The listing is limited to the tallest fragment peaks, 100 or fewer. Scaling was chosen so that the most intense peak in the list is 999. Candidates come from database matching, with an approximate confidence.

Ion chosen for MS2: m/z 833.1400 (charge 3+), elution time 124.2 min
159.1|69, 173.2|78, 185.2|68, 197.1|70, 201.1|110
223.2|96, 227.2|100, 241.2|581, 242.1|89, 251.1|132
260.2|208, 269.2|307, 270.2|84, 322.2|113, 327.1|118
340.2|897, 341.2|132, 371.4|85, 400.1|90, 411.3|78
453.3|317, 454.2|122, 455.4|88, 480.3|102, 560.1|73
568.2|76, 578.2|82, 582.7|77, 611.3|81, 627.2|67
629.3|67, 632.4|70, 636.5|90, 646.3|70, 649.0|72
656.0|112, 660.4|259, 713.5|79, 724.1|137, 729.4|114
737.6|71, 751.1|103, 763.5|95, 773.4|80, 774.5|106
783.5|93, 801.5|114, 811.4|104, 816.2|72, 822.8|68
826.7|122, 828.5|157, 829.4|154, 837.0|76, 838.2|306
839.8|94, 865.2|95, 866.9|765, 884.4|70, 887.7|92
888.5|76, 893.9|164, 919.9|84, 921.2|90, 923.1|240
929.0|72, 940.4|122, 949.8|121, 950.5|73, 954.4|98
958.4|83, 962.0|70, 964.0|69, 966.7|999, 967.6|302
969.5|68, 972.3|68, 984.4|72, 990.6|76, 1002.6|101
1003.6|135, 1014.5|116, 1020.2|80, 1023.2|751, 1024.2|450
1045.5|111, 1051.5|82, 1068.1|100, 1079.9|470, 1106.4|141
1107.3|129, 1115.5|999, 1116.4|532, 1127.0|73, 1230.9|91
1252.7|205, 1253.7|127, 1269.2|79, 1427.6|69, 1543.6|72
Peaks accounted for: y2 +LK 260.2, y7 774.5, y9 +DL 1002.6, y11 +HI 1252.7, y13 2+ +GH 724.1, y14 2+ +V 773.4, y15 2+ +E 838.2, y16 2+ +G 866.9, y16 3+ 578.2, y17 2+ +L 923.1, y18 2+ +S 966.7, y19 2+ +L 1023.2, y20 2+ +L 1079.9, b2 +[Acetyl]-LL 269.2, b3 +A 340.2, b4 +L 453.3, b10 1051.5, b3-H2O 322.2, a2 241.2, y10 or y21 2+ 1115.5, b4 13C 454.2, y11 13C 1253.7
Best hit: [Acetyl]-LLALLSLGEVGHHIDLSGQLELK [80%]
Observed mass: 2496.398 Da

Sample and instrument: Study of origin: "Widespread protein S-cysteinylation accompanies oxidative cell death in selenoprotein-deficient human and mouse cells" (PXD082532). The study covers Homo sapiens and Mus musculus. The sample: extract: in-gel tryptic digest. Proteins were proteolysed with trypsin. Fragment spectra were generated by HCD and measured on Orbitrap Fusion Lumos. MS2 resolution: low (0.5 m/z tolerance).